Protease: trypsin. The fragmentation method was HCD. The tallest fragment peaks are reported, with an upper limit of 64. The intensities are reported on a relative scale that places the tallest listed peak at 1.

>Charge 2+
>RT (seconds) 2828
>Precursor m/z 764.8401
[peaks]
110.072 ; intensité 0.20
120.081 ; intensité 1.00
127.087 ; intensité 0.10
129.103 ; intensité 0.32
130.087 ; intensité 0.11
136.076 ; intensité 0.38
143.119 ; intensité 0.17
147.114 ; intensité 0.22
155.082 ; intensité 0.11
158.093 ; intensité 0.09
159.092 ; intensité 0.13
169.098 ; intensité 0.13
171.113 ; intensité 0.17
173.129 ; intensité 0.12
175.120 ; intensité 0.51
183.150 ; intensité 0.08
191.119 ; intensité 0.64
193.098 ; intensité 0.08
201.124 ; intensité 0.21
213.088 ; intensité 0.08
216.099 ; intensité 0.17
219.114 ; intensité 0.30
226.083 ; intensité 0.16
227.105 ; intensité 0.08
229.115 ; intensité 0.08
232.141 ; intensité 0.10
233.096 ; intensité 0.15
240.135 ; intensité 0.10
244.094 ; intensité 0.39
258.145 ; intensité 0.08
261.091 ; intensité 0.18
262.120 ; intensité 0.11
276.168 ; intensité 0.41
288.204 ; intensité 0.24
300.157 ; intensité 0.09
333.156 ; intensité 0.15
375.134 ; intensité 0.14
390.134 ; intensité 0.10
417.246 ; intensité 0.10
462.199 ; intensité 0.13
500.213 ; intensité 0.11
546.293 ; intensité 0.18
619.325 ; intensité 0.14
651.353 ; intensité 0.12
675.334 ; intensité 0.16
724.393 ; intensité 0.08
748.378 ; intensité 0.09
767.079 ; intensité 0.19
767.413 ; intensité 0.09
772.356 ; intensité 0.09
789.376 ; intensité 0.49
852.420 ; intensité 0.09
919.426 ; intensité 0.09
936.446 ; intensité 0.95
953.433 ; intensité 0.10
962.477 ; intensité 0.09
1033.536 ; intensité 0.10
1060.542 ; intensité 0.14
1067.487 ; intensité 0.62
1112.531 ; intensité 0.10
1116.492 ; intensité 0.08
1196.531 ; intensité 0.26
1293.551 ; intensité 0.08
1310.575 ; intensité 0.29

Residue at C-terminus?
Arginine (R)

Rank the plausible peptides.
AFNEMFNEEEIR
Reliability: secure, 99%
Other possibilities: none

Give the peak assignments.
  120.08 imm F
  158.09 y(1)-NH3+
  175.12 y(1)+
  191.12 a(2)+
  216.10 NE-CO internal
  219.11 b(2)+
  226.08 NE-H2O internal
  233.10 EM-CO internal
  244.09 NE internal
  261.09 EM internal
  262.12 FN internal
  288.20 y(2)+
  333.16 b(3)+
  375.13 NEM internal
  417.25 y(3)+
  462.20 b(4)+
  546.29 y(4)+
  675.33 y(5)+
  772.36 y(6)-NH3+
  789.38 y(6)+
  919.43 y(7)-NH3+
  936.45 y(7)+
  1067.49 y(8)+
  1196.53 y(9)+
  1293.55 y(10)-NH3+
  1310.58 y(10)+